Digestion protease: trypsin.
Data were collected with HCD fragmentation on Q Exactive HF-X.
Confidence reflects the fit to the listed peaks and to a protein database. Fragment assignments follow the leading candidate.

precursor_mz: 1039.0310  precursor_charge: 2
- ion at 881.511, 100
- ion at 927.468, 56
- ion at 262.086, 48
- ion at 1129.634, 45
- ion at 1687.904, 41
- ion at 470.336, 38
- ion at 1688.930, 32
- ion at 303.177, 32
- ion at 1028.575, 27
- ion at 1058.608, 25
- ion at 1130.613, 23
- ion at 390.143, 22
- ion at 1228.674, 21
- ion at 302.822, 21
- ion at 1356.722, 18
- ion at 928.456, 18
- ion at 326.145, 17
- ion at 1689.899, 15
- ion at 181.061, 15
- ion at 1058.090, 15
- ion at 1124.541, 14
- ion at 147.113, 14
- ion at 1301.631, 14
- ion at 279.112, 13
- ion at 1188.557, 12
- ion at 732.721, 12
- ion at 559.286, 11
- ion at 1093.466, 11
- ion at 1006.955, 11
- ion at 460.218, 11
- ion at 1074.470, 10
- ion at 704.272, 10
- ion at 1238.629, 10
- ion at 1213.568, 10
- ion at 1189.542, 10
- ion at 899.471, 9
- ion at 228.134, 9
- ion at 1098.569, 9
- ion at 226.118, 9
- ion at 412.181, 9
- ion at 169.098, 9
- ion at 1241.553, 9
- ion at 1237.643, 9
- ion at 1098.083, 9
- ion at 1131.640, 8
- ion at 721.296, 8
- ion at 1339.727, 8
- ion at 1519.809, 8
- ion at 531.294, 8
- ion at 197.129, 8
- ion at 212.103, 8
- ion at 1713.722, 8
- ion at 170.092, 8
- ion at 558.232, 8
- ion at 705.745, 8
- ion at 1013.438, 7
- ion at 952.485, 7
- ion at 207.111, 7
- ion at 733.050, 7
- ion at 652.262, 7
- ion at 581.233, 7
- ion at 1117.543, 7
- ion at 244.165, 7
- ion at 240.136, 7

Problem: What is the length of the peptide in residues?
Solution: It contains 18 residues.

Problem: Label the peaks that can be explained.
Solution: 147.113: y1 | 262.086: b2 | 326.145: b3-CH4SO | 390.143: b3 | 412.181: int PGQE | 460.218: int QPAY | 470.336: y4 | 558.232: b5 | 559.286: int PAYQV | 704.272: b6-NH3 | 721.296: b6 | 881.511: y8 | 899.471: y16-H2O(2+) | 1028.575: y9 | 1129.634: y10 | 1228.674: y11 | 1339.727: y12-NH3 | 1519.809: y13 | 1687.904: y15

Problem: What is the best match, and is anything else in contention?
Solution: NM[Oxidation]QPAYQVTFPGQEPILK (0.90)

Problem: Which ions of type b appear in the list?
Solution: b2, b3, b5 and b6.

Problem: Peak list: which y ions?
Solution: y1, y4, y8, y9, y10, y11, y13 and y15.

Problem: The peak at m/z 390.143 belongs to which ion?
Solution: m/z 390.143 is assigned as b3, that is, the first 3 residues (NMQ), charge 1+.